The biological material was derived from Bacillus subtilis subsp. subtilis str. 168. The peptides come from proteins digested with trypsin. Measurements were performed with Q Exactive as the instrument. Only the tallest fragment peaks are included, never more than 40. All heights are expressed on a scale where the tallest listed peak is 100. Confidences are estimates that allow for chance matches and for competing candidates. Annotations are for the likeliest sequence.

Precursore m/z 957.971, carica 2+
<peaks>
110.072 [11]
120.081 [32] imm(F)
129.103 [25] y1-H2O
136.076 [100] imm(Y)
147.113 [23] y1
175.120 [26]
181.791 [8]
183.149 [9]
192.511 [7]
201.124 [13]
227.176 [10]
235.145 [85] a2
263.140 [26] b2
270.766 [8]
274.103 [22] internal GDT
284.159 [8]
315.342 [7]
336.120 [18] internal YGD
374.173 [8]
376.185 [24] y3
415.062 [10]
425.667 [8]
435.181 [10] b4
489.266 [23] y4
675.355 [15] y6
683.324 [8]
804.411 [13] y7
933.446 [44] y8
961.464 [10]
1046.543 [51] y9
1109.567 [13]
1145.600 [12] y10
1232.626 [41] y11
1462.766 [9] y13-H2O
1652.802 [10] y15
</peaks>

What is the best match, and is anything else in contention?
VYGDTFSVLEESVLNDK, very strong

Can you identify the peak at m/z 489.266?
The ion y4 accounts for m/z 489.266: the last 4 residues (LNDK), charge 1+.

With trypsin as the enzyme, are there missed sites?
Zero.

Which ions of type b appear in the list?
b2 and b4.

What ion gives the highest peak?
What appears at m/z 136.076 is imm(Y), namely the immonium ion of tyrosine.